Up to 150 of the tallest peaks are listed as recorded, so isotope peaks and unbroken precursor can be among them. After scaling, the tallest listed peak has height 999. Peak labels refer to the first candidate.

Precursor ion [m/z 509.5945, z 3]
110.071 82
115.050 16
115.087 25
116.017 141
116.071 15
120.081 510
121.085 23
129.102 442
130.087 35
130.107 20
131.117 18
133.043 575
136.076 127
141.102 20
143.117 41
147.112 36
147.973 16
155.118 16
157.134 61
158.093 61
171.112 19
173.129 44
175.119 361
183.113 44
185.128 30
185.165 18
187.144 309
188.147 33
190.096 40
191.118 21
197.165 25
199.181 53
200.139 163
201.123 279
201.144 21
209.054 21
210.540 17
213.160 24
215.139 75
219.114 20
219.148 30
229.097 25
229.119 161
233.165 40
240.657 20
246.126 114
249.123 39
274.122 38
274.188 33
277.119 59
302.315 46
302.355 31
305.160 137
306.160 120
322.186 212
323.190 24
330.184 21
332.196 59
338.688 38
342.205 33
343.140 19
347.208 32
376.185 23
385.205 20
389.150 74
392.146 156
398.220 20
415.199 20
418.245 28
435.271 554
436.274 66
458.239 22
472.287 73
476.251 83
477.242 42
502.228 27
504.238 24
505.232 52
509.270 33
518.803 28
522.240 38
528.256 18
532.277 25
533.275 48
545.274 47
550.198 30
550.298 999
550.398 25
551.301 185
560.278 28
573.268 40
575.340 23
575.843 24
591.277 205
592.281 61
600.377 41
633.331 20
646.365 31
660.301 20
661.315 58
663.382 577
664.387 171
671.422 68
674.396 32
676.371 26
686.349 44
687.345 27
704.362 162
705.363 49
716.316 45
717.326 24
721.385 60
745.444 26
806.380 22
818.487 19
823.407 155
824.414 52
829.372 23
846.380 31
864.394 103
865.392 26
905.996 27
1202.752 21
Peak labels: y1 = 175.119; y2 = 322.186; y3 = 435.271; y4 = 550.298; y5 = 663.382; y5²⁺ = 332.196; y6 = 823.407; b2 = 200.139; b3 = 347.208; b4 = 476.251; b5 = 591.277; b6 = 704.362; b7 = 864.394; y1-NH3 = 158.093; y2-NH3 = 305.160; y3-NH3 = 418.245; y4-NH3 = 533.275; y6-NH3 = 806.380; b2-NH3 = 183.113; b3-NH3 = 330.184; b4-H2O = 458.239; b5-H2O = 573.268; b6-H2O = 686.349; b7-H2O = 846.380; int(DL-CO) = 201.123; int(DL) = 229.119; int(LC(+57.02)-CO) = 246.126; int(FE-CO) = 249.123; int(LC(+57.02)) = 274.122; int(FE) = 277.119; int(IDL) = 342.205; int(DLF) = 376.185; int(DLC(+57.02)) = 389.150; int(FED) = 392.146; int(FEDL) = 505.232; immonium F = 120.081; immonium C(cam) = 133.043; immonium F iso1 = 121.085; b2 iso1 = 201.144; y2 iso1 = 323.190; y3 iso1 = 436.274; y4 iso1 = 551.301; b5 iso1 = 592.281; y5 iso1 = 664.387; b6 iso1 = 705.363; y6 iso1 = 824.414; b7 iso1 = 865.392
Call: AKFEDLC(+57.02)IDLFR - 98%
Modifications: carbamidomethylation on C7; Molecular formula: C69H107N17O20S; Precursor error: +1.2 ppm; Intensity explained: 67%; Cleavages seen: 10 of 11; Protein match: Cytosolic HSP70 (QR46_4664, A0A132NNL3); Species: Giardia duodenalis; Neutral mass: 1525.762 Da; Order not shown by the fragments: A1-K2

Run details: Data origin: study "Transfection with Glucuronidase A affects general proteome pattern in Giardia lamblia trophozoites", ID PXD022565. Source organism: Giardia duodenalis assemblage B. Enzyme: trypsin. Fragment spectra were generated by HCD and measured on Q Exactive HF.